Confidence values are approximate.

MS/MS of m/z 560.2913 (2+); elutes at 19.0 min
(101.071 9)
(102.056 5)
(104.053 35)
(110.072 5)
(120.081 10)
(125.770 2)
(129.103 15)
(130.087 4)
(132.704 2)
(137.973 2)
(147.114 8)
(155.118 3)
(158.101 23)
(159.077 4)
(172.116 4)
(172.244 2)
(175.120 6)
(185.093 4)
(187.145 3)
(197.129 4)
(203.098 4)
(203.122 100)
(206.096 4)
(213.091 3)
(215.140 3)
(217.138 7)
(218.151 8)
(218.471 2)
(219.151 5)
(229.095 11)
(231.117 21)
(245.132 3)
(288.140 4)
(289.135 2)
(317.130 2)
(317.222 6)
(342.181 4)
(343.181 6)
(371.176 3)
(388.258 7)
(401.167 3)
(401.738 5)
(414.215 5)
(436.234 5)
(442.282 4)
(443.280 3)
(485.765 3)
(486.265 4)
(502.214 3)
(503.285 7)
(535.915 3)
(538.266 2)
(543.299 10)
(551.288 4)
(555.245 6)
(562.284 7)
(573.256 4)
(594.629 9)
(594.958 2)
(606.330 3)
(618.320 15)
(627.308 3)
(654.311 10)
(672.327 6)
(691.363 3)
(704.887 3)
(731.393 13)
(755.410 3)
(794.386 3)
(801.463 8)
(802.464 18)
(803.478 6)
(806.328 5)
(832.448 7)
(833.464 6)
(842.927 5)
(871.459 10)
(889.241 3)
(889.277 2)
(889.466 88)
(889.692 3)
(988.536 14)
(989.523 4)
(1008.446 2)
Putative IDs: {"MVGTIDDAVAK": 0.99}
Mods: none
Theoretical neutral mass: 1118.5642 Da
Mass error: +3.5 ppm
Intensity explained: 57%
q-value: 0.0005
Observed mass: 1118.568 Da
Termini: one end was not made by the enzyme
Assignments: {"104.053": "imm M", "129.103": "y1-H2O", "130.087": "y1-NH3", "147.114": "y1", "159.077": "internal-GT", "187.145": "internal-TI-CO", "197.129": "internal-TI-H2O", "203.122": "a2", "215.140": "internal-TI", "218.151": "y2", "231.117": "b2", "288.140": "b3", "317.222": "y3", "371.176": "b4-H2O", "388.258": "y4", "401.167": "internal-DDAV", "436.234": "y9-H2O++", "485.765": "y10-H2O++", "503.285": "y5", "551.288": "precursor-H2O++", "618.320": "y6", "731.393": "y7", "832.448": "y8", "871.459": "y9-H2O", "889.466": "y9", "988.536": "y10"}

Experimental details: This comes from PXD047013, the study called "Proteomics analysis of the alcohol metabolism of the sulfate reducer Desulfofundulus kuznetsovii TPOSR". The specimen is from Desulfofundulus sp. TPOSR. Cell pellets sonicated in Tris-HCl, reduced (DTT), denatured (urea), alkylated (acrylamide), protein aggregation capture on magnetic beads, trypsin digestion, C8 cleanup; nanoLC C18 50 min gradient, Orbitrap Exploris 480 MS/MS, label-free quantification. The sample: strain: TPOSR (DSM 110707); genome: GCF_011393055.1; material: cells; treatment: lactate (20 mM) as electron donor; time: mid-exponential phase. Cleaved with trypsin. Acquired on Orbitrap Exploris 480 with HCD.